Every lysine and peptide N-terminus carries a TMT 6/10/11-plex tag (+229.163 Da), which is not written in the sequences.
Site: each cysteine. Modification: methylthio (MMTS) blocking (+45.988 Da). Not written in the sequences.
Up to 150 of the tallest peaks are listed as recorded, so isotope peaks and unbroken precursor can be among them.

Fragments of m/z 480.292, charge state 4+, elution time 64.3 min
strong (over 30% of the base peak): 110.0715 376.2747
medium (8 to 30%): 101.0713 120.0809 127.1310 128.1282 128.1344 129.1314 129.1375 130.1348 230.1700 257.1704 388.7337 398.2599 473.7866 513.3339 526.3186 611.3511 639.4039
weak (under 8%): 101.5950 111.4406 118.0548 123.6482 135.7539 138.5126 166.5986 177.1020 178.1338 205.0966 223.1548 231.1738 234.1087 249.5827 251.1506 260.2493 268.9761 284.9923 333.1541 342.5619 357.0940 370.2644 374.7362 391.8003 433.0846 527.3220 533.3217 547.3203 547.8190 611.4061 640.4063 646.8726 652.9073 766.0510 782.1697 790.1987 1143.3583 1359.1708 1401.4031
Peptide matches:
1. PAQLHIGFQALHK 99%
PTMs: only the fixed ones | Formula: C84[13C]8H146N22[15N]2O20 | Calculated mass: 1917.1354 Da | Share of listed intensity explained: 82% | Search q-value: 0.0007 | Protein match: Ubiquitin-like modifier-activating enzyme 1 (UBA1, Q29504) | Protein positions: 326-338 | Organism: Oryctolagus cuniculus | Precursor neutral mass: 1917.139 Da | Order not fixed by the main ion series: P1-A2, I6-G7
Peak assignments: Q immonium 101.0713 | H immonium 110.0715 | F immonium 120.0809 | tag reporter 127.1310 | tag reporter 128.1282 | tag reporter 128.1344 | tag reporter 129.1314 | tag reporter 129.1375 | tag reporter 130.1348 | int GF-CO 177.1020 | int GF 205.0966 | int LH-CO 223.1548 | tag ion 230.1700 | tag ion iso1 231.1738 | int LH 251.1506 | y2++ 257.1704 | int GFQ 333.1541 | a2 370.2644 | y1 376.2747 | b5++ 388.7337 | b2 398.2599 | b7++ 473.7866 | y2 513.3339 | b3 526.3186 | b3 iso1 527.3220 | b8++ 547.3203 | b8++ iso1 547.8190 | b9++ 611.3511 | a4 611.4061 | b4 639.4039 | b4 iso1 640.4063 | b10++ 646.8726

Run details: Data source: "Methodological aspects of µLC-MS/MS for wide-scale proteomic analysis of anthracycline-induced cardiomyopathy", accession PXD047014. Organism: Oryctolagus cuniculus. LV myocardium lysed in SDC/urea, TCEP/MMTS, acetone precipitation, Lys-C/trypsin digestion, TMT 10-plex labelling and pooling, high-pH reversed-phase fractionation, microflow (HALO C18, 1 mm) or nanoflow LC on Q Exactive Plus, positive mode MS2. Conditions of this sample: strain: New Zealand White; material: left ventricular myocardium; tmt channels: daunorubicin-treated and saline control, 3 animals each. Proteolysis was carried out with trypsin. The method of fragmentation was HCD.